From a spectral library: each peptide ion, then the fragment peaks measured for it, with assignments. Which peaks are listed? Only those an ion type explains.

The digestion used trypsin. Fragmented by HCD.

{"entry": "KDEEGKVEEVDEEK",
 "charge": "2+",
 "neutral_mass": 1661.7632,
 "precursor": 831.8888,
 "ms2": [[129.103,100.0,"y1-H2O"],[130.087,29.1,"y1-NH3"],[147.114,50.3,"y1"],[226.119,20.1,"b2-H2O"],[244.130,24.0,"b2"],[245.077,21.3,"internal DE"],[258.145,38.9,"y2-H2O"],[276.157,46.1,"y2"],[387.188,36.2,"y3-H2O"],[405.200,30.1,"y3"],[520.228,38.9,"y4"],[619.294,26.4,"y5"],[687.331,35.3,"b6"],[748.330,19.7,"y6"],[767.845,19.8,"y13²⁺"],[822.881,23.9,"precursor-H2O²⁺"],[823.387,37.8,"precursor-NH3²⁺"],[877.382,36.9,"y7"],[976.451,48.5,"y8"],[1143.546,22.4,"b10"],[1161.568,41.1,"y10"],[1258.575,19.7,"b11"],[1387.621,20.2,"b12"]]}
Estimated confidence: 99%

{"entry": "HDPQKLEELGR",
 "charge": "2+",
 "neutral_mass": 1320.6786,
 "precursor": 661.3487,
 "ms2": [[110.072,47.9,"immonium H"],[175.119,4.8,"y1"],[198.125,2.2,"internal PQ-CO"],[225.100,4.0,"a2"],[226.120,8.2,"internal PQ"],[235.083,6.3,"b2-H2O"],[253.094,100.0,"b2"],[345.225,5.6,"y3"],[354.215,2.7,"internal PQK"],[474.265,4.9,"y4"],[535.306,20.9,"y9²⁺"],[592.820,4.5,"y10²⁺"],[603.313,6.6,"y5"],[652.838,2.8,"precursor-NH3²⁺"],[716.395,13.1,"y6"],[844.491,12.2,"y7"],[972.560,3.5,"y8"],[1052.576,5.5,"y9-NH3"],[1069.604,99.4,"y9"],[1184.621,8.3,"y10"]]}
Estimated confidence: 99%

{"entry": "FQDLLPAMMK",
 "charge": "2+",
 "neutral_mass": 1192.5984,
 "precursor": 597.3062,
 "ms2": [[120.081,100.0,"immonium F"],[129.103,27.1,"y1-H2O"],[130.087,5.7,"y1-NH3"],[147.114,9.2,"y1"],[169.098,5.9,"internal PA"],[229.119,3.3,"internal DL"],[244.093,3.8,"internal QD"],[259.109,6.0,"b2-NH3"],[276.135,9.1,"b2"],[278.155,6.2,"y2"],[300.138,10.8,"internal PAM"],[342.204,2.4,"internal DLL"],[357.180,2.1,"internal QDL"],[391.162,9.4,"b3"],[409.194,6.0,"y3"],[431.181,3.5,"internal PAMM"],[514.768,3.7,"y9-H2O²⁺"],[577.286,33.8,"y5"],[690.374,6.1,"y6"],[803.461,2.9,"y7"],[918.483,10.2,"y8"],[1029.518,3.4,"y9-NH3"]]}
Estimated confidence: 99%

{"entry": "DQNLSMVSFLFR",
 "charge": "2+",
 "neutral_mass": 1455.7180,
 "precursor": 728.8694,
 "ms2": [[120.081,35.3,"immonium F"],[175.120,23.5,"y1"],[200.140,11.6,"internal NL-CO"],[201.125,6.7,"internal LS"],[216.098,6.0,"a2"],[226.083,9.3,"b2-H2O"],[227.067,16.2,"b2-NH3"],[228.136,7.4,"internal NL"],[233.166,11.1,"internal FL-CO"],[244.094,73.2,"b2"],[261.160,10.4,"internal FL"],[305.163,6.1,"y2-NH3"],[322.190,8.2,"y2"],[341.110,14.7,"b3-NH3"],[358.137,38.0,"b3"],[435.274,4.9,"y3"],[471.222,7.3,"b4"],[582.346,7.7,"y4"],[669.376,35.1,"y5"],[768.444,28.6,"y6"],[899.483,33.4,"y7"],[986.517,100.0,"y8"],[1099.600,21.5,"y9"],[1196.629,5.9,"y10-NH3"],[1213.648,27.3,"y10"]]}
Estimated confidence: 99%